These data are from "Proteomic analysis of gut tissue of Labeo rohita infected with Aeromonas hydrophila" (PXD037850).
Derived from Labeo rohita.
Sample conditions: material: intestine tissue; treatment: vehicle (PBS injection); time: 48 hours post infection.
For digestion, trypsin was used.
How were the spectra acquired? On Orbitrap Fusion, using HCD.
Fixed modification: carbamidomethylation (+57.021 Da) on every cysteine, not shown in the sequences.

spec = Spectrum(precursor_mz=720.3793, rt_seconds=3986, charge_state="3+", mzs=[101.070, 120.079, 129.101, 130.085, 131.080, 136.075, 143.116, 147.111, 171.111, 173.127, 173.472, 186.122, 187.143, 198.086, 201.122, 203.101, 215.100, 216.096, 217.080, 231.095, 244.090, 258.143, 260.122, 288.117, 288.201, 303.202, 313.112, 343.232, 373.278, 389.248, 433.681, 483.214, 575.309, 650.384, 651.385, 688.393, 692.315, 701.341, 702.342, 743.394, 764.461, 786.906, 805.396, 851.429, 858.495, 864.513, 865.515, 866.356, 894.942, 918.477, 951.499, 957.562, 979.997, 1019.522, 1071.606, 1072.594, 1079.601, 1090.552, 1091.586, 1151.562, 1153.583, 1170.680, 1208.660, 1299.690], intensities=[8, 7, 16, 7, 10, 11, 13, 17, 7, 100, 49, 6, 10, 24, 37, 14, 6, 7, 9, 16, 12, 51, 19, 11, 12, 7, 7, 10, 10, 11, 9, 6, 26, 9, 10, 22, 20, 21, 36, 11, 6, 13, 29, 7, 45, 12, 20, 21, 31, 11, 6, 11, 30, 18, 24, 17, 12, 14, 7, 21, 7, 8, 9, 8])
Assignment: SLGLSESGEEVNVGILGEGGKK - confident, 99%
Formula: C91H155N25O35
Calculated monoisotopic mass: 2158.1117 Da
Share of listed intensity explained: 47%
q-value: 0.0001
Measured neutral mass: 2158.116 Da
Order not shown by the fragments: S1-L2, G8-E10, G14-I15, G17-E18, G19-K21
Peak assignments: 147.111 -> y1, 389.248 -> y4, 575.309 -> y6, 688.393 -> y7, 858.495 -> y9, 957.562 -> y10, 1071.606 -> y11, 1170.680 -> y12, 743.394 -> y15^2, 786.906 -> y16^2, 851.429 -> y17^2, 894.942 -> y18^2, 979.997 -> y20^2, 201.122 -> b2, 258.143 -> b3, 129.101 -> y1-H2O, 130.085 -> y1-NH3, 173.127 -> a2, 143.116 -> int(LG-CO), 171.111 -> int(LG), 186.122 -> int(GK), 217.080 -> int(SE), 244.090 -> int(GEG)